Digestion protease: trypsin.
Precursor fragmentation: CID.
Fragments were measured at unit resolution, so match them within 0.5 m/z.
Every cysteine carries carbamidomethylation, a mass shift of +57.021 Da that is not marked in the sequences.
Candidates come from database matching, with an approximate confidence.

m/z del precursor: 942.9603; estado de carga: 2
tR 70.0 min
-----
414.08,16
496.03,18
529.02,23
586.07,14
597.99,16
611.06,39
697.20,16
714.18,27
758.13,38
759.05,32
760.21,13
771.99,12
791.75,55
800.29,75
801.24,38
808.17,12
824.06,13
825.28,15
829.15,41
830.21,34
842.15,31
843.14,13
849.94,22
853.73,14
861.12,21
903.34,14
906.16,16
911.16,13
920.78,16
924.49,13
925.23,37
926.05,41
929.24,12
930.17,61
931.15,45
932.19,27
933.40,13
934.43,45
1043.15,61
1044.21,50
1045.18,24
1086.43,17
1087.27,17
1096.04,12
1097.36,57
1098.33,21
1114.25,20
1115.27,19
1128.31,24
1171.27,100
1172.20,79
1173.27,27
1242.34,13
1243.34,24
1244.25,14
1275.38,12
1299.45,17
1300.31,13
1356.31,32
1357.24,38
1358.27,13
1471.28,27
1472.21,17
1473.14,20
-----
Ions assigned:
ion	m/z
y4	496.03
y5	611.06
y6	758.13
y7	829.15
y8	930.17
y9	1043.15
y10	1114.25
y11	1171.27
y12	1242.34
y13	1299.45
y14	1356.31
y15	1471.28
y16++	800.29
y17++	849.94
b3	414.08
b4	529.02
b5	586.07
b7	714.18
b9	842.15
b7-NH3	697.20
b9-H2O	824.06
b9 iso1	843.14
y8 iso1	931.15
y9 iso1	1044.21
y11 iso1	1172.20
y13 iso1	1300.31
y15 iso1	1472.21
Putative peptide: WVQDGGAGALTAFDFTTK - very strong, 99%
PTMs: none; Calculated monoisotopic mass: 1883.9054 Da; Explained intensity: 52%; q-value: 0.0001